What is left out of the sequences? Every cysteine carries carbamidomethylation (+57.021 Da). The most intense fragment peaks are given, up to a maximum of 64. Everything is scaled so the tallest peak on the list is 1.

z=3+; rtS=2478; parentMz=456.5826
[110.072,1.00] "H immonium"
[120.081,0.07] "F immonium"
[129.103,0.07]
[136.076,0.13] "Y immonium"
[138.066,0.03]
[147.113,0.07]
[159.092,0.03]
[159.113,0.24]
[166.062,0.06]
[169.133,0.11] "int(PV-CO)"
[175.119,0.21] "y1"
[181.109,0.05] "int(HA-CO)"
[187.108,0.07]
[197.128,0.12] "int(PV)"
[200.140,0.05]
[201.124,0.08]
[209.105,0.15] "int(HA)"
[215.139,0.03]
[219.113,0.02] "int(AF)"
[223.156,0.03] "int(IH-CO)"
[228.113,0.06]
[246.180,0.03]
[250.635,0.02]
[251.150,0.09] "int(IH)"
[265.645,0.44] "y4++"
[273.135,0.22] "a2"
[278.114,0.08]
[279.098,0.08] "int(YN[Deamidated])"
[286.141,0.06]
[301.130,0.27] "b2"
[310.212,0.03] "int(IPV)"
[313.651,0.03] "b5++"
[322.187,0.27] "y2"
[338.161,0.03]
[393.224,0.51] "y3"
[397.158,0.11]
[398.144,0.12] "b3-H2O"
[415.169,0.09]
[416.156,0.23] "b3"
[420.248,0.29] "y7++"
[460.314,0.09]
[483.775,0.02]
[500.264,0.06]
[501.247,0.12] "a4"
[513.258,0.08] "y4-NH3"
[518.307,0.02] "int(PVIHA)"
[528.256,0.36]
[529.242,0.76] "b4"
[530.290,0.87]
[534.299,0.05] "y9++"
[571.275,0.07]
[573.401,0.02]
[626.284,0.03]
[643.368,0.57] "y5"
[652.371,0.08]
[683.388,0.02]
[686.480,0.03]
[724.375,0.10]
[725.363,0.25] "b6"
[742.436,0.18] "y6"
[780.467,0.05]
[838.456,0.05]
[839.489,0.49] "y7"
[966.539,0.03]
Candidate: HYN[Deamidated]IPVIHAFR
Confidence: good
Mods: deamidation on N3
Formula: C65H94N18O15
Calculated mass: 1366.7146 Da
Precursor error: +8.3 ppm
Matched intensity: 69%
Bond coverage: 9 of 10
Source protein: Oxidative stress-induced growth inhibitor 1 (OSGIN1, Q9UJX0)
Residues: 306-316
Species: Homo sapiens
Neutral mass: 1366.726 Da

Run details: Origin (species): Homo sapiens. The digesting enzyme was trypsin. These are HCD spectra.